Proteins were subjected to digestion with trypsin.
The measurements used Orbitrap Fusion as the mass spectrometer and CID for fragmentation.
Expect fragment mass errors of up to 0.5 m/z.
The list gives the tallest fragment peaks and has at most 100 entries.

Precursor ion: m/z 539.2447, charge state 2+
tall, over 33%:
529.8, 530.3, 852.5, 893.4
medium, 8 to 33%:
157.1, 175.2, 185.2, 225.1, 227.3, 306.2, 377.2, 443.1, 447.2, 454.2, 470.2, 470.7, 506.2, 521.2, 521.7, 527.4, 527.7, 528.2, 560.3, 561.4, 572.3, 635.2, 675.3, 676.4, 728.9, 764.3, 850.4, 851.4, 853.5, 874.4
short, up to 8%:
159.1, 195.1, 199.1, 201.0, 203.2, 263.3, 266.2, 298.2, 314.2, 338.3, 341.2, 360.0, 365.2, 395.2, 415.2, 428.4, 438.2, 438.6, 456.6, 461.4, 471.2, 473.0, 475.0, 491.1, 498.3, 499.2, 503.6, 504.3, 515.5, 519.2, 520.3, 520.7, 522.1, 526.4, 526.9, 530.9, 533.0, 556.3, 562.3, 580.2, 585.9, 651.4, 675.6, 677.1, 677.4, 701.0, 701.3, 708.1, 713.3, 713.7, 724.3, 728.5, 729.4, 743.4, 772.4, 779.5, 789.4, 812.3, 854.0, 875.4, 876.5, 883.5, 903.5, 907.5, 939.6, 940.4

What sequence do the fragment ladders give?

The precursor has m/z 539.2447 and charge 2+, which gives a neutral mass of 1076.475 Da.

y ions, from the C-terminus, starting at water plus a proton (19.018):
y1 175.2: +156.2 = R
y2 306.2: +131.0 = M
y3 377.2: +71.0 = A
y4 506.2: +129.0 = E
y5 635.2: +129.0 = E
y6 764.3: +129.1 = E
y7 893.4: +129.1 = E
Delta mass, final y ion to intact peptide (MH+): 184.1 = a mass that would fit A + L/I, or P + S

b ladder as read from the N-terminus, with a proton (1.007) as the base:
b2 185.2: +184.2 = a mass that would fit A + L/I, or P + S
b3 314.2: +129.0 = E
b4 443.1: +128.9 = E
b5 572.3: +129.2 = E
b6 701.3: +129.0 = E
b7 772.4: +71.1 = A
b8 903.5: +131.1 = M
Taking water and the last b ion from MH+ leaves 156.0 = R

So far the sequence reads [gap 184.2]EEEEAMR, with masses in place of the unread parts.

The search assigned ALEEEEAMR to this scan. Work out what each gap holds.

- AL: calculated 184.121, observed 184.2
The peptide's calculated mass is 1076.481 Da.

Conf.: 99%
Interpreted peaks:
m/z 175.2: y1
m/z 306.2: y2
m/z 377.2: y3
m/z 506.2: y4
m/z 635.2: y5
m/z 764.3: y6
m/z 893.4: y7
m/z 447.2: y7^2
m/z 185.2: b2
m/z 314.2: b3
m/z 443.1: b4
m/z 572.3: b5
m/z 701.3: b6
m/z 772.4: b7
m/z 903.5: b8
m/z 157.1: a2 or y1-H2O
m/z 529.8: prec-H2O^2